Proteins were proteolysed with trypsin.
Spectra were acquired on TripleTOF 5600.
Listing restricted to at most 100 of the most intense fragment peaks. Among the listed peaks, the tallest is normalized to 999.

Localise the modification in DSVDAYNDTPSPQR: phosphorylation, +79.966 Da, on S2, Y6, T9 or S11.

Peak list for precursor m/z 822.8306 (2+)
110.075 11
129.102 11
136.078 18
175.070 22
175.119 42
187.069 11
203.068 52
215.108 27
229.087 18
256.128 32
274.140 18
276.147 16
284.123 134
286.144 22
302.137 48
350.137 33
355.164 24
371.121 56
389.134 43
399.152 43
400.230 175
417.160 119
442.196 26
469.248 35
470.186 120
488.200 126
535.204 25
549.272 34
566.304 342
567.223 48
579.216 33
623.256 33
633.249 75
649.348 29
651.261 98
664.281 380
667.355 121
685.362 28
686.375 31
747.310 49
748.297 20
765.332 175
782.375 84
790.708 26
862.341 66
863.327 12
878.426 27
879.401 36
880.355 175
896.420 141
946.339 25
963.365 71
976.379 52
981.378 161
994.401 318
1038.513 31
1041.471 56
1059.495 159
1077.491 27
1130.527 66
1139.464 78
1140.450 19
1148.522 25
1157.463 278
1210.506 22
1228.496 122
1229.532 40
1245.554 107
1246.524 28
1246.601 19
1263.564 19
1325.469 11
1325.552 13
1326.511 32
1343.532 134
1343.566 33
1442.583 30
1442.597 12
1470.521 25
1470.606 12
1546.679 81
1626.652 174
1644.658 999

Assigned site S11: DSVDAYNDTPS(ph)PQR. A modification at S11 accounts for y4 at 567.223, y5 at 664.281 and b9 at 981.378, whereas one at T9 does not. Supporting ion data: y5 at 664.281, y7 at 880.355 and y8 at 994.401. Fit: S11, not Y6. Modification at S11 explains y5 at 664.281, y8 at 994.401 and y9 at 1157.463; modification at S2 does not.

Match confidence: firm
Identified fragments: immonium Y (136.08) | a2 (175.07) | y1 (175.12) | b2 (203.07) | a3 (274.14) | b3-H2O (284.12) | b3 (302.14) | int(DAY) (350.14) | b4-H2O (399.15) | y3 (400.23) | b4 (417.16) | y4-H3PO4 (469.25) | b5-H2O (470.19) | b5 (488.20) | y5-H3PO4 (566.30) | y4 (567.22) | b6-H2O (633.25) | b6 (651.26) | y5 (664.28) | y6-H3PO4 (667.36) | y6-H2O (747.31) | y6-NH3 (748.30) | y6 (765.33) | y7-H3PO4 (782.38) | y7-H2O (862.34) | y7-NH3 (863.33) | y7 (880.36) | y8-H3PO4 (896.42) | b9-H2O (963.37) | y8-H2O (976.38) | b9 (981.38) | y8 (994.40) | y9-H3PO4 (1059.50) | y10-H3PO4 (1130.53) | y9-H2O (1139.46) | y9-NH3 (1140.45) | y9 (1157.46) | y10-H2O (1210.51) | y10 (1228.50) | y11-H3PO4 (1245.55) | b12-NH3 (1325.47) | y11-NH3 (1326.51) | y11 (1343.53) | y12 (1442.60) | b13 (1470.52) | p (1644.66)